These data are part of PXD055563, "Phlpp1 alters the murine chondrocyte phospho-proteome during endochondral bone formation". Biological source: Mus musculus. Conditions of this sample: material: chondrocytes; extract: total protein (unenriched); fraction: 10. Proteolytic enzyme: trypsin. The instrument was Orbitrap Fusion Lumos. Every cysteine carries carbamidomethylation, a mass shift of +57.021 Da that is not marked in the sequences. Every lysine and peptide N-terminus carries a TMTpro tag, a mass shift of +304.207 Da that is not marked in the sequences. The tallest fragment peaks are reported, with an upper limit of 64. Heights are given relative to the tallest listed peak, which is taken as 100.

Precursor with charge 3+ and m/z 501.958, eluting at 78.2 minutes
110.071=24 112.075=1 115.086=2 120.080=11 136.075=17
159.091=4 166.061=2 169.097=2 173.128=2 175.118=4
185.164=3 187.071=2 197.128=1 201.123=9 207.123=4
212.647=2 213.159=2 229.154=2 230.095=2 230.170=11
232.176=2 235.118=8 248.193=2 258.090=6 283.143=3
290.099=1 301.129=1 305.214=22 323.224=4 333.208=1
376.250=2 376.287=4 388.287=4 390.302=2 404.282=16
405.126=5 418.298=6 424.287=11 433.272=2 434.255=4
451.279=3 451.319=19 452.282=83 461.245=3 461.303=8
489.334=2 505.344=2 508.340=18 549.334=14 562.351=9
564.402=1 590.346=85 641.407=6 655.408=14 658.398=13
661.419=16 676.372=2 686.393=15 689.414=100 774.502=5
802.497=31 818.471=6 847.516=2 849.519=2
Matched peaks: 451.319 is y1 +K | 508.340 is y2 +G | 655.408 is y3 +F | 818.471 is y4 +Y | 452.282 is b1 +F | 549.334 is b2 +P | 686.393 is b3 +H | 424.287 is a1 | 658.398 is a3 | 110.071 is imm(H) | 120.080 is imm(F) | 136.075 is imm(Y) | 305.214 is intact tag
Peptide call: FPHYFGK, probability 99%
Molecular formula: C62[13C]14H108N12[15N]4O15; Monoisotopic mass: 1502.8531 Da; Share of listed intensity explained: 40%; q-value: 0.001; Protein: CWF19-like protein 2 (Cwf19l2, Q8BG79); Residues: 834-840; Neutral mass: 1502.852 Da; Stretches of unproven order: none